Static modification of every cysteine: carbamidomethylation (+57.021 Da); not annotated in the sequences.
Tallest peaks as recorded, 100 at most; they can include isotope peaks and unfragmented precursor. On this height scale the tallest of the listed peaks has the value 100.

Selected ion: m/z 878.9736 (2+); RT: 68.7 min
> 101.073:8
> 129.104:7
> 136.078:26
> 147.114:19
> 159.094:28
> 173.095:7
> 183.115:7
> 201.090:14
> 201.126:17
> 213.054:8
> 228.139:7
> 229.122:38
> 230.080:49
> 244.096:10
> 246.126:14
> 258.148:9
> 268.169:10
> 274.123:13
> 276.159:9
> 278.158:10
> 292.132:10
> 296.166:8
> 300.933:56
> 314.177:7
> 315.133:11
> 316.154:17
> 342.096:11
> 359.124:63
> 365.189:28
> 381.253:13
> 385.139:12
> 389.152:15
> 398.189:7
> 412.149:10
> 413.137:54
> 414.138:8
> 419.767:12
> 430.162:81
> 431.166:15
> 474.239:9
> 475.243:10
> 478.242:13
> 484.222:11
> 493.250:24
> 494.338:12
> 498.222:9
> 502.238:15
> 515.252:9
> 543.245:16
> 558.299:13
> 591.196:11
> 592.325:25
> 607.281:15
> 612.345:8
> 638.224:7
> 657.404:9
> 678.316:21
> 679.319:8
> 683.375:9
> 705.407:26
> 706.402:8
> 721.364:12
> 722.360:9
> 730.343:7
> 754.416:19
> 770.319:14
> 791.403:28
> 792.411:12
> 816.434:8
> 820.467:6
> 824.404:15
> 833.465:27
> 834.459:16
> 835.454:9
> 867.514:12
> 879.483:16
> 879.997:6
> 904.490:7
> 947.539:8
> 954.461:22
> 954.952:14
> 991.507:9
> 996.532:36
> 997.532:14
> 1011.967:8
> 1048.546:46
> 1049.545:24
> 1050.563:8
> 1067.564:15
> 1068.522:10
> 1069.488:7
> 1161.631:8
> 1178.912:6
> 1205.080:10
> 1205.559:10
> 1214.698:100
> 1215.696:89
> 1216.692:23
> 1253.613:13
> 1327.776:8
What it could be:
1. DNEALPAVLIYYTFK [0.99]
Mods: none; Monoisotopic mass: 1755.9083 Da; Bonds covered: 8 of 14; Residues the ladder does not order: D1-N2, P6-V8, Y12-F14
Labelled peaks:
1214.698,y(10)
1215.696,y(10) 13C
430.162,b(4)
359.124,b(3)
413.137,b(4)-NH3
230.080,b(2)
136.078,imm(Y)
1216.692,y(10) 13C2
147.114,y(1)
543.245,b(5)
431.166,b(4) 13C
381.253,int(LPAV)
558.299,y(4)
721.364,y(5)
494.338,int(PAVLI)
315.133,int(NEA)
342.096,b(3)-NH3
268.169,int(PAV)
412.149,b(4)-H2O
515.252,a(5)
722.360,y(5) 13C
657.404,int(PAVLIY)
947.539,y(7)
213.054,b(2)-NH3
816.434,y(6)-H2O
414.138,b(4)-NH3 13C
1327.776,y(11)
296.166,int(EAL-H2O)
314.177,int(EAL)
129.104,y(1)-H2O
Further peaks fit a co-eluting peptide: IDSWLDPYHDAADAAYQLVQSMK, charge 3, m/z 879.76; its peaks: b(2) 229.122, y(2) 278.158, b(3) 316.154, y(3) 365.189, y(4) 493.250, b(4) 502.238, y(6) 705.407, y(7) 833.465, y(8) 996.532, y(9) 1067.564

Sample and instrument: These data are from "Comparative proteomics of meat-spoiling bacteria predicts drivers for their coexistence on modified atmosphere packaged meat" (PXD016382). Conditions of this sample: material: bacterial cells; medium: meat simulation medium; time: exponential growth phase. Protease used: trypsin. Acquired on Q Exactive HF-X with HCD.